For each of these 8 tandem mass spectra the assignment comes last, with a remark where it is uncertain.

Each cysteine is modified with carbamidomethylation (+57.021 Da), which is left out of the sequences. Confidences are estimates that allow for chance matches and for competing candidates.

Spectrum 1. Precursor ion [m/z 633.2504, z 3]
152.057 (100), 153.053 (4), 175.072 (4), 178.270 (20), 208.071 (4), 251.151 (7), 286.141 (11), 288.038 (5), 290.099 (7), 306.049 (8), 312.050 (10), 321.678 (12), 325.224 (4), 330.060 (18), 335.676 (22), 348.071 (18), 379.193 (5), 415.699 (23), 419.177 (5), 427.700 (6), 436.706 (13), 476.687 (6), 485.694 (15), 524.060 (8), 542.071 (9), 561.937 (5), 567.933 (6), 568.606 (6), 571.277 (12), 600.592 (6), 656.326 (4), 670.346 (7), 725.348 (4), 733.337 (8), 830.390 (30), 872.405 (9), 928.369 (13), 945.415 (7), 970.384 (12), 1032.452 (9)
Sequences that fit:
* LHHNS(ph)VSDPVKSEDSS(ph), probability 0.45
* LHHNS(ph)VSDPVKSEDS(ph)S, probability 0.30
* LHHNS(ph)VSDPVKS(ph)EDSS, probability 0.20
Fragment ions, assuming the first:
ion	m/z
y8	928.37
b2 +LH	251.15
b8	970.38
b8^2	485.69
y2-H3PO4	175.07
y3-H3PO4	290.10
y7-H3PO4	733.34
y8-H3PO4	830.39
y8-H3PO4^2	415.70
y9-H3PO4	945.42
y10-H3PO4	1032.45
b5-H3PO4	571.28
b5-H3PO4^2	286.14
b6-H3PO4	670.35
b6-H3PO4^2	335.68
b7-H3PO4^2	379.19
b7-H2O^2	419.18
b8-H3PO4	872.41
b8-H3PO4^2	436.71
b8-H2O^2	476.69
p-H3PO4^3	600.59
internal PVK	325.22
internal PVKSED	656.33

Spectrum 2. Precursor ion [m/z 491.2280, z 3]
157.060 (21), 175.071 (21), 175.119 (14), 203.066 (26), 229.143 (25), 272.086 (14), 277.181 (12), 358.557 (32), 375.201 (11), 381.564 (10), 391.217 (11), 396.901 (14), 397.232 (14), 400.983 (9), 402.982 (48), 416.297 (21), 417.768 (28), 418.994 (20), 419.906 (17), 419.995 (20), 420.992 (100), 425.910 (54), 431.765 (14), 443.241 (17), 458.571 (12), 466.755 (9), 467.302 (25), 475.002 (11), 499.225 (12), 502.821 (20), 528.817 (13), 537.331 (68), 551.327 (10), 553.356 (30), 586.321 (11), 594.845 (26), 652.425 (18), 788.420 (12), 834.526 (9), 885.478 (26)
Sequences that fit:
* SDS(ph)AVS(ph)IVHLKR, probability 0.98
Fragment ions:
ion	m/z
y1 +R	175.12
y3 +LK	416.30
y4 +H	553.36
y4^2	277.18
y5 +V	652.43
y7^2 +S(ph)I	466.76
b2 +SD	203.07
y7-H3PO4	834.53
y7-H3PO4^2	417.77
y8-H3PO4^2	467.30
y9-H3PO4^2	502.82
y10-H3PO4^2	586.32
b3-H3PO4	272.09
a2	175.07
p-H3PO4^3	458.57

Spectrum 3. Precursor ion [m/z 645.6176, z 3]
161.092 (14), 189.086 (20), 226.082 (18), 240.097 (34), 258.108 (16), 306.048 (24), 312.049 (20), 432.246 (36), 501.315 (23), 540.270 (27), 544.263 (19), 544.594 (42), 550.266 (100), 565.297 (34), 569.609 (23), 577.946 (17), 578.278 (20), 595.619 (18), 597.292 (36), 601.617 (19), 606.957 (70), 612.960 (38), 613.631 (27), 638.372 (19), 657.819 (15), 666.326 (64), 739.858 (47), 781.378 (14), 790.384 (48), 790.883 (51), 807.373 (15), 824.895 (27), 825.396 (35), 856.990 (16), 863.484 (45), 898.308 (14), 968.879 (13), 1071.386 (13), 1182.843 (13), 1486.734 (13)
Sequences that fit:
* STS(ph)TFSDHEPQHTKPR, probability 0.80
* STST(ph)FSDHEPQHTKPR, probability 0.15
Fragment ions, assuming the first:
ion	m/z
y4	501.32
y5 +H	638.37
y7 +PQ	863.48
y7^2	432.25
y9^2 +HE	565.30
y11^2 +SD	666.33
y12^2 +F	739.86
y13^2 +T	790.38
b2 +ST	189.09
y11-NH3^2	657.82
y13-H2O^2	781.38
y14-H3PO4^2	824.90
b3-H3PO4	258.11
a2	161.09
p-H3PO4^3	612.96
y13^2 iso1	790.88
y14-H3PO4^2 iso1	825.40

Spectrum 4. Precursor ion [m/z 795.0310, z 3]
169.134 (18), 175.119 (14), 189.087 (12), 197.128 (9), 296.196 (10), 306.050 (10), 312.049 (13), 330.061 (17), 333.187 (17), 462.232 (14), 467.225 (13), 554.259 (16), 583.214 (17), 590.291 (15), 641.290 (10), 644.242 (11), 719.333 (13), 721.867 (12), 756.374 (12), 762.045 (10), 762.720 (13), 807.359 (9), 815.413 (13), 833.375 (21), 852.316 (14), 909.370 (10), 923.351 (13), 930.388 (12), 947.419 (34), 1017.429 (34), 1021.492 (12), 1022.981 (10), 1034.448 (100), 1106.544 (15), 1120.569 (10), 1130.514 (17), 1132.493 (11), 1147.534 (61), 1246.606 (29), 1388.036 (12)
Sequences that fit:
* STSNLSSPS(ph)PVVLSNNEQESAR, probability 0.35
* STSNLSS(ph)PSPVVLSNNEQESAR, probability 0.25
* STS(ph)NLSSPSPVVLSNNEQESAR, probability 0.25
* STSNLS(ph)SPSPVVLSNNEQESAR, probability 0.10
Fragment ions, assuming the first:
ion	m/z
y1 +R	175.12
y3 +SA	333.19
y4 +E	462.23
y6 +EQ	719.33
y7 +N	833.38
y8 +N	947.42
y9 +S	1034.45
y10 +L	1147.53
y11 +V	1246.61
y13^2 +PV	721.87
b2 +ST	189.09
y8-NH3	930.39
y9-NH3	1017.43
y10-NH3	1130.51
b9-H2O	923.35
internal PV-CO	169.13
internal PV	197.13
internal PVV	296.20

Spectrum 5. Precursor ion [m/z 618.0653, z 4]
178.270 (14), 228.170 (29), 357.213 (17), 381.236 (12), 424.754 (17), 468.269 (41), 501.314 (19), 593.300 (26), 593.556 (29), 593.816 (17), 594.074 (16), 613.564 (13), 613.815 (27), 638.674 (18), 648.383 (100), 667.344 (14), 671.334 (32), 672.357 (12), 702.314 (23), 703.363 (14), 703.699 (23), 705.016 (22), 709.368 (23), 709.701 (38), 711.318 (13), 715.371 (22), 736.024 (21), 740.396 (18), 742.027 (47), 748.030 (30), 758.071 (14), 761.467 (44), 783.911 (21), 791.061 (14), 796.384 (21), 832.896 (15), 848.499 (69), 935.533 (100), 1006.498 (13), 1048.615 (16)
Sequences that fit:
* VKETPLHSSSS(ph)TSLSSLFRPTK, probability 0.30
* VKETPLHSSS(ph)STSLSSLFRPTK, probability 0.25
* VKETPLHSSSSTS(ph)LSSLFRPTK, probability 0.15
* VKETPLHSS(ph)SSTSLSSLFRPTK, probability 0.10
Fragment ions, assuming the first:
ion	m/z
y4	501.31
y5 +F	648.38
y6 +L	761.47
y6^2	381.24
y7 +S	848.50
y7^2	424.75
y8 +S	935.53
y8^2	468.27
y9 +L	1048.62
y15^2	832.90
y18^2 +PLH	1006.50
y18^3	671.33
y19^3 +T	705.02
y20^3 +E	748.03
y21^4 +K	593.30
b2 +VK	228.17
b3 +E	357.21
b13^2	711.32
y14-H3PO4^2	740.40
y15-H3PO4^2	783.91
b13-H2O^2	702.31
p-H2O^4	613.56
p-NH3^4	613.82
y21^4 iso1	593.56
y21^4 iso2	593.82
y21^4 iso3	594.07

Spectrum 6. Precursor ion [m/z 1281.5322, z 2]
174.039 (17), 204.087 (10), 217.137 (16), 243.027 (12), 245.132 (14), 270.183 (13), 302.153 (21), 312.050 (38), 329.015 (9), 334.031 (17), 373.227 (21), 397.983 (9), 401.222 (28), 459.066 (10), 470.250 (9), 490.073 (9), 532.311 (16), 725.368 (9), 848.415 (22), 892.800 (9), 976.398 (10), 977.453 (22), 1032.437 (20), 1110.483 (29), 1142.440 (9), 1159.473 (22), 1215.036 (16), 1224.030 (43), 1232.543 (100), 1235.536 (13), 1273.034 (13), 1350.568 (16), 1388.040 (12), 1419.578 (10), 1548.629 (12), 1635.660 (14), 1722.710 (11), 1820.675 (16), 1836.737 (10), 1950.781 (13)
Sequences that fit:
* MIGVLNNSSES(ph)DEEESNDEKQK, probability 0.80
* MIGVLNNSS(ph)ESDEEESNDEKQK, probability 0.15
Fragment ions, assuming the first:
ion	m/z
y4	532.31
y7 +SND	848.42
y8 +E	977.45
y10 +EE	1235.54
y11 +D	1350.57
y15	1820.68
y20^2	1159.47
b2 +MI	245.13
b3 +G	302.15
b4 +V	401.22
y12-H3PO4	1419.58
y13-H3PO4	1548.63
y14-H3PO4	1635.66
y15-H3PO4	1722.71
y16-H3PO4	1836.74
y17-H3PO4	1950.78
y18-H3PO4^2	1032.44
y20-H3PO4^2	1110.48
b7-NH3	725.37
a2	217.14
a4	373.23
p-H3PO4^2	1232.54
p-NH3^2	1273.03
internal IGV	270.18

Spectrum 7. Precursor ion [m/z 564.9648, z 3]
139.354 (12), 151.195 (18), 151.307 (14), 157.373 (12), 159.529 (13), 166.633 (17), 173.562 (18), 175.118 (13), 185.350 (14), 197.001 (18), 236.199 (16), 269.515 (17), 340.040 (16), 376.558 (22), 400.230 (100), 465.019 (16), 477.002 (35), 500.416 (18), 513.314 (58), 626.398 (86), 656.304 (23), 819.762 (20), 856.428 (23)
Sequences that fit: no confident match

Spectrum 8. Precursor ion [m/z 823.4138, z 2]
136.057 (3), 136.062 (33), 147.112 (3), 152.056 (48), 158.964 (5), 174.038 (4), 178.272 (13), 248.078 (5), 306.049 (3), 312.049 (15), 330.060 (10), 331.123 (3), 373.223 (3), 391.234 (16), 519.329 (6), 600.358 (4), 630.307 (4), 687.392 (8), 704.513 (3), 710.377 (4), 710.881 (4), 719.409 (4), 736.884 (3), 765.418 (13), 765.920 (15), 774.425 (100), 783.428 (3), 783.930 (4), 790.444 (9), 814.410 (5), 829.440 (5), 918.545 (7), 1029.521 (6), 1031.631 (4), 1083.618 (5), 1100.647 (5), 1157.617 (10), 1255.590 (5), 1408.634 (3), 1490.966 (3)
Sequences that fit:
* SSSSVS(ph)LKAAEKPFK, probability 0.90
Fragment ions:
ion	m/z
y1 +K	147.11
y3 +PF	391.23
y4 +K	519.33
y6 +AE	719.41
y7 +A	790.44
y8 +K	918.55
y9 +L	1031.63
b12	1255.59
y3-H2O	373.22
y10-H3PO4	1100.65
y11-H3PO4^2	600.36
y13-H3PO4^2	687.39
b4-H2O	331.12
b7-H3PO4	630.31
b9-H3PO4	829.44
b11-H3PO4	1029.52
b12-H3PO4	1157.62
p-H3PO4^2	774.43
p-H2O^2	814.41

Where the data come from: Organisms in this study: Saccharomyces cerevisiae and Homo sapiens. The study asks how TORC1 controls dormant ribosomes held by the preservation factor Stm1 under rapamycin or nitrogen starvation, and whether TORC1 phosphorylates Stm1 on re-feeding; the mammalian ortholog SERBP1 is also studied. Note that the instrument was Orbitrap Fusion Lumos.